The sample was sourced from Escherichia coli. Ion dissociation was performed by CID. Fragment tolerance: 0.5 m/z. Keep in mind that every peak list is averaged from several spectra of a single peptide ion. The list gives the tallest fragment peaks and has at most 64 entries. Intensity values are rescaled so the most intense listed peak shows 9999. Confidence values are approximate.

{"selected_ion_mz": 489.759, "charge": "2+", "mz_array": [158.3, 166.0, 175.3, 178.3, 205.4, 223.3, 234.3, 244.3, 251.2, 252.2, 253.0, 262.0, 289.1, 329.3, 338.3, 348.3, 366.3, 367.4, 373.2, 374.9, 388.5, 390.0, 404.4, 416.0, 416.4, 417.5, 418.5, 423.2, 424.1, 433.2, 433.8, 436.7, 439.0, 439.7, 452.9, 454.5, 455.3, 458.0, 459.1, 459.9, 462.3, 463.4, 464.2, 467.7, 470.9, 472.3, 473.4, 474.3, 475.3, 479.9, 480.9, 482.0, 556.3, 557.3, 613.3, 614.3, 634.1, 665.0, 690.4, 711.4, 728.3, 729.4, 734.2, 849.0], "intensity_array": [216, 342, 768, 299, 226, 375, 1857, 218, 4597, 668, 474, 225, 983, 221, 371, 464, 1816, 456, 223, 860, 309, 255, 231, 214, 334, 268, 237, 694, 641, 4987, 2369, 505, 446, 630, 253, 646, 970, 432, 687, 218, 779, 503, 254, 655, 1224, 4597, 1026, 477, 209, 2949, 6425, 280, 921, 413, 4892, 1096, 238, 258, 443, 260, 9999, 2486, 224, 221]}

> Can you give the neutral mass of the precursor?
Neutral mass = 2 × (m/z − 1.00728) = 977.503 Da.

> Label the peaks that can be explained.
728.3: y7; 480.9: prec-H2O++; 433.2: y8++; 613.3: y6; 251.2: b2; 729.4: y7 isotope; 366.3: b3; 614.3: y6 isotope; 289.1: y2; 556.3: y5; 175.3: y1; 423.2: b4; 367.4: b3 isotope; 690.4: b7; 557.3: y5 isotope; 338.3: a3; 711.4: y7-NH3

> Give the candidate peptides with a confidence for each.
IHDGPAVNR
Chance of being right: 99%

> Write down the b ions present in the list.
b2, b3, b4 and b7.

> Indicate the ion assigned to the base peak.
The ion y7 gives the peak at m/z 728.3; it corresponds to the last 7 residues (DGPAVNR), charge 1+.

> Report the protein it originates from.
Protein-glutamate methylesterase/protein-glutamine glutaminase (cheB, P07330), residues 247 to 255.